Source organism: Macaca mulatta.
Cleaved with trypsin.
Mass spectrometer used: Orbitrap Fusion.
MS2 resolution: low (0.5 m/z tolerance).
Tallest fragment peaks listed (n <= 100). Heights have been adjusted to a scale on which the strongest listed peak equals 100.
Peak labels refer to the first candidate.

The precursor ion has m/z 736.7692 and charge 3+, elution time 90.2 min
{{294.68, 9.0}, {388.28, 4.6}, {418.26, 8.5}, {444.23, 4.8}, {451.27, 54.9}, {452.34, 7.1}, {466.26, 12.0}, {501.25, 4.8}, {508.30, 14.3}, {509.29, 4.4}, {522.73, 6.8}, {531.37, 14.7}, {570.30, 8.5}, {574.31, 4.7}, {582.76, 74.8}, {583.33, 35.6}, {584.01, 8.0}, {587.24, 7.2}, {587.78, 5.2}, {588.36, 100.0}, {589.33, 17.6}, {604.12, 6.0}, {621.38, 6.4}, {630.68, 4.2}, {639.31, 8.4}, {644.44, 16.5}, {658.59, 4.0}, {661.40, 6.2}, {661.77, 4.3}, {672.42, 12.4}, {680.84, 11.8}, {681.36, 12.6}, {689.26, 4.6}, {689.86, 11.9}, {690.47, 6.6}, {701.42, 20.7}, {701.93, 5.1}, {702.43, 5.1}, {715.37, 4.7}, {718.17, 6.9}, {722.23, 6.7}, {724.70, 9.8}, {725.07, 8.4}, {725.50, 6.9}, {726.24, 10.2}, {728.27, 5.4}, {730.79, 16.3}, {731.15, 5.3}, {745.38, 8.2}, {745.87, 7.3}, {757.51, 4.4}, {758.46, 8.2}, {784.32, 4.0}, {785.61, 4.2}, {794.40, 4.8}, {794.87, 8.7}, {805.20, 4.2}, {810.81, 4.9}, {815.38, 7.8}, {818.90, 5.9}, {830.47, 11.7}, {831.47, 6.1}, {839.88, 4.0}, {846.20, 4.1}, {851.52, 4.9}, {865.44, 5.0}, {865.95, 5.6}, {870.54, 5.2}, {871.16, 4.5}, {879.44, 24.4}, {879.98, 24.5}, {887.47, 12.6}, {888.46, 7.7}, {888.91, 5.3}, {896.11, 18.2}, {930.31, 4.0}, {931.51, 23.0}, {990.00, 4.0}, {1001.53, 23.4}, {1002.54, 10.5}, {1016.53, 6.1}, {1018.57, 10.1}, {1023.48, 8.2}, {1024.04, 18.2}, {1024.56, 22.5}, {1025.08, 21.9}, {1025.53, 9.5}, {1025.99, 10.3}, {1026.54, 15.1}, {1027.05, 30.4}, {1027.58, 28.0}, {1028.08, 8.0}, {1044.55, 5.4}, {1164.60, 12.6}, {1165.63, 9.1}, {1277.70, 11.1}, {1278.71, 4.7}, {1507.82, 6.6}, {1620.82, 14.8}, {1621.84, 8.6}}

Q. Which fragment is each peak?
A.
  451.27 y(1) +K[TMTpro]
  588.36 y(2) +H
  294.68 y(2)^2
  701.42 y(3) +L
  830.47 y(4) +E
  931.51 y(5) +T
  466.26 y(5)^2
  1044.55 y(6) +L
  522.73 y(6)^2
  661.40 y(8)^2 +NY
  726.24 y(9)^2 +E
  896.11 y(12)^2 +ILN
  418.26 b(1) +[TMTpro]-L
  531.37 b(2) +I
  644.44 b(3) +L
  758.46 b(4) +N
  887.47 b(5) +E
  1001.53 b(6) +N
  501.25 b(6)^2
  1164.60 b(7) +Y
  582.76 b(7)^2
  1277.70 b(8) +L
  639.31 b(8)^2
  689.86 b(9)^2 +T
  1507.82 b(10) +E
  1620.82 b(11) +L
  879.98 b(12)^2 +H
  570.30 y(2)-H2O
  1026.54 y(6)-H2O
  1027.58 y(6)-NH3
  680.84 b(9)-H2O^2
  745.38 b(10)-H2O^2
  730.79 precursor-H2O^3
  452.34 y(1) iso1
  589.33 y(2) iso1
  831.47 y(4) iso1
  888.46 b(5) iso1
  1002.54 b(6) iso1
  1165.63 b(7) iso1
  1278.71 b(8) iso1
  1621.84 b(11) iso1

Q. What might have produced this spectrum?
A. {"[TMTpro]-LILNENYLTELHK[TMTpro]": "near certain, 99%"}

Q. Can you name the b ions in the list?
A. b1, b2, b3, b4, b5, b6, b7, b8, b9, b10, b11 and b12.